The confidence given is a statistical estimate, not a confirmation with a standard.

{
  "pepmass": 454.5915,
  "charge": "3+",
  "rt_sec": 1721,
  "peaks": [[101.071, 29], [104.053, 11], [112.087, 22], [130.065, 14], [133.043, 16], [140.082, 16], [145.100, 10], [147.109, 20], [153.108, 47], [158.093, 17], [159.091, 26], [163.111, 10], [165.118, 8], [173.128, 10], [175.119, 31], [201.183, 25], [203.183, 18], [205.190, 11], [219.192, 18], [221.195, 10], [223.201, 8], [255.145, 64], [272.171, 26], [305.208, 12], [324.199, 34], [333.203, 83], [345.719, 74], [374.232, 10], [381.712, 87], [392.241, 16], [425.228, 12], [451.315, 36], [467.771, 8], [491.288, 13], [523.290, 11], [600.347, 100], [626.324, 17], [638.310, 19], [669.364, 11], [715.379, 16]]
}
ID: [+304.2054]-WRN[+0.9840]SLQPR
Certainty: 0.99
Modified residues: an iTRAQ 8-plex tag on the N-terminus and deamidation on N3
Elemental formula: C53[13C]7H96N19[15N]O16
Monoisotopic mass: 1360.7518 Da
Share of listed intensity explained: 46%
Measured neutral mass: 1360.753 Da
Residues whose order the peaks leave open: L5-Q6
Marked peaks:
ion	m/z
imm(Q)	101.071
imm(R-17)	112.087
y1-17	158.093
imm(W)	159.091
y1	175.119
y2-17	255.145
y2	272.171
b2(2+)	324.199
b3(2+)	381.712
b4(2+)	425.228
b1	491.288
y5	600.347
y6	715.379

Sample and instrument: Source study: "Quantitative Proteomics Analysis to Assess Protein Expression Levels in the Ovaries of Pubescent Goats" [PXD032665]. The specimen is from Capra hircus. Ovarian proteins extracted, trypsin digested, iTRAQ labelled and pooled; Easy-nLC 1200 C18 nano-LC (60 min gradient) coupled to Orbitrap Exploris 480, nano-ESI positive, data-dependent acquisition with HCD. The digesting enzyme was trypsin.